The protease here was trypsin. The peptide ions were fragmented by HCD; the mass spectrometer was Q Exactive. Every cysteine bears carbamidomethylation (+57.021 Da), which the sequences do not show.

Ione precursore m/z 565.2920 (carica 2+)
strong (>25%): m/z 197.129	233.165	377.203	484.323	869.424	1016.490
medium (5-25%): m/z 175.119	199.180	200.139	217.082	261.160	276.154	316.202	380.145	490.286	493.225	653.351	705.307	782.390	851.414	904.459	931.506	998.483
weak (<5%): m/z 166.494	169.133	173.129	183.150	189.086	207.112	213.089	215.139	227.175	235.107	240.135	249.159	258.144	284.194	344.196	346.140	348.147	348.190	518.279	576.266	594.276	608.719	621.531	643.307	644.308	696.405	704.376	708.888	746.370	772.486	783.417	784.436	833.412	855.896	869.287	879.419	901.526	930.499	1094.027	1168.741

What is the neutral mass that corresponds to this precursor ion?
It is 1128.569 Da, since (m/z − 1.00728) × 2 gives that value.

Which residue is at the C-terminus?
Lysine, symbol K.

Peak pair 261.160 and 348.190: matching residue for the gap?
Gap of 87.030 observed, consistent with residue mass 87.032 for serine (S).

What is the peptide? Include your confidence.
IFSEYITEK (prob. 99%)

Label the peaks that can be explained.
869.424 [y7], 233.165 [a2], 1016.490 [y8], 197.129 [int IT-H2O], 377.203 [y3], 261.160 [b2], 653.351 [y5], 380.145 [int SEY], 782.390 [y6], 490.286 [y4], 998.483 [y8-H2O], 276.154 [y2], 851.414 [y7-H2O], 217.082 [int SE], 493.225 [int SEYI], 235.107 [int FS], 258.144 [y2-H2O], 215.139 [int IT], 348.190 [b3], 189.086 [int SE-CO], 207.112 [int FS-CO]

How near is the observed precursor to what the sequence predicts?
The m/z calculates to 565.2924, so the error is -0.7 ppm.

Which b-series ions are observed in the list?
b2 and b3.